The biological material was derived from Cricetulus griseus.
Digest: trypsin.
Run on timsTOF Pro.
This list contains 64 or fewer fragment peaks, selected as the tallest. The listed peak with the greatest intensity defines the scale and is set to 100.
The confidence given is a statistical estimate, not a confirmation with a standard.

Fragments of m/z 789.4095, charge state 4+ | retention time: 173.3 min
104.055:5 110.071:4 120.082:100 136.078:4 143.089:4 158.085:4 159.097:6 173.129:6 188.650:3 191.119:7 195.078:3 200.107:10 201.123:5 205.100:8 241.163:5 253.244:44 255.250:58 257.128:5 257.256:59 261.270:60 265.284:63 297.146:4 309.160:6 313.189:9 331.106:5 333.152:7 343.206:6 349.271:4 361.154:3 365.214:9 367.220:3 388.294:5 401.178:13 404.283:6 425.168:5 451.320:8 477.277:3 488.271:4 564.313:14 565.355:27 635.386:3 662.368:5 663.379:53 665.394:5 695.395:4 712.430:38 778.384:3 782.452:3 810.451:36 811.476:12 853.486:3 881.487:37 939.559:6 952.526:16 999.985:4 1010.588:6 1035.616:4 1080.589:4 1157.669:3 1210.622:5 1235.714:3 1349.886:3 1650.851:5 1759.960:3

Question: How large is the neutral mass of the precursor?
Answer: 3153.609 Da; that is (m/z − 1.00728) times 4.

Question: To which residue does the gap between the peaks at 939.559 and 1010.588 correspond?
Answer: A gap of 71.029 fits alanine (A), residue mass 71.037.

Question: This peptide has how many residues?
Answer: 22 residues long.

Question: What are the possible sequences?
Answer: (+304.21)-VC(+57.02)VFAAQEDLETMQAFAQVFNK(+304.21)
Match confidence: secure
Alternatives: n/a

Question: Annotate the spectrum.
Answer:
imm(F): 120.082
b3: 663.379
y3: 712.430
b5: 881.487
b4: 810.451
b6: 952.526
b2: 564.313
y1: 451.320
y5: 939.559
y6: 1010.588
b1: 404.283
imm(M): 104.055
b7: 1080.589
int TMQ: 361.154
a3: 635.386
a4: 782.452
y7: 1157.669

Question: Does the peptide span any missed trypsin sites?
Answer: The peptide contains none.

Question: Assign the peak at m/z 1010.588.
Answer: Peak at m/z 1010.588, assigned y6: the last 6 residues (AQVFNK), charge 1+.

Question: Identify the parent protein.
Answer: xanthine dehydrogenase (I79_014624, G3HUL2), residues 2924 to 2945; it is shared, with other genes numbering 3.

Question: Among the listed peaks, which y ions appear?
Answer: y1, y3, y5, y6 and y7.